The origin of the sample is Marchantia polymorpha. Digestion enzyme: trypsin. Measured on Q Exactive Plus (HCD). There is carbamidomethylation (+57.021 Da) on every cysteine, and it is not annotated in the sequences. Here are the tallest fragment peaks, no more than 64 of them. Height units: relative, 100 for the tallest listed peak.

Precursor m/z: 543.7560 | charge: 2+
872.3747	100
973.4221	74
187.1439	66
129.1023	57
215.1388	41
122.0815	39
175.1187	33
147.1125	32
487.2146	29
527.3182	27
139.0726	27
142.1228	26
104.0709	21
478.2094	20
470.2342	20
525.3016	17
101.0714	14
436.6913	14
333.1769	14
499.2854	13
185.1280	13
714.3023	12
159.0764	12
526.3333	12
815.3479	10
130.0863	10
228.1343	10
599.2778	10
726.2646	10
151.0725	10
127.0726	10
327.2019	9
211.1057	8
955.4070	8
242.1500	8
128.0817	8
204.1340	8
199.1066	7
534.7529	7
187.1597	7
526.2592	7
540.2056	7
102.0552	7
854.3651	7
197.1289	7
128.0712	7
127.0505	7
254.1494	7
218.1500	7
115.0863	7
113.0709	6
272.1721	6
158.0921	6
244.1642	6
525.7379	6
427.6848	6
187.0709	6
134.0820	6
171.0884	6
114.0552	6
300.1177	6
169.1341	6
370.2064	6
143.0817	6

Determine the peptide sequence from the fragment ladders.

The precursor ion at m/z 543.7560 carries charge 2+, so its neutral mass is 1085.497 Da.

With water plus a proton (19.018) as the starting point, the y ladder from the C-terminus reads:
y1 147.1125: +128.0947 = K
y? 333.1769: +186.0644 = tentatively W, or A + D, or E + G, order unknown
y? 470.2342: +137.0573 = H
y? 599.2778: +129.0436 = E
y? 714.3023: +115.0245 = D
y? 815.3479: +101.0456 = T
y? 872.3747: +57.0268 = G
y? 973.4221: +101.0474 = T
Going from the last y ion to the whole peptide (MH+): 113.08 = L/I

These singly charged ions give only part of the sequence: LTGTDEH[186.0644 Da]K. Mass does not tell L from I, so L stands for either.

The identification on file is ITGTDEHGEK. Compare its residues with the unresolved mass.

186.0644 = GE (calculated 186.064)
Peptide mass: 1085.499 Da (calculated).

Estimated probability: 99%
Marked peaks:
147.1125	y1
333.1769	y3
470.2342	y4
599.2778	y5
714.3023	y6
815.3479	y7
872.3747	y8
436.6913	y8^2+
973.4221	y9
487.2146	y9^2+
215.1388	b2
129.1023	y1-H2O
130.0863	y1-NH3
854.3651	y8-H2O
427.6848	y8-H2O^2+
955.4070	y9-H2O
478.2094	y9-H2O^2+
197.1289	b2-H2O
254.1494	b3-H2O
187.1439	a2
244.1642	a3
534.7529	precursor-H2O^2+
159.0764	TG internal
187.0709	GE internal
102.0552	imm E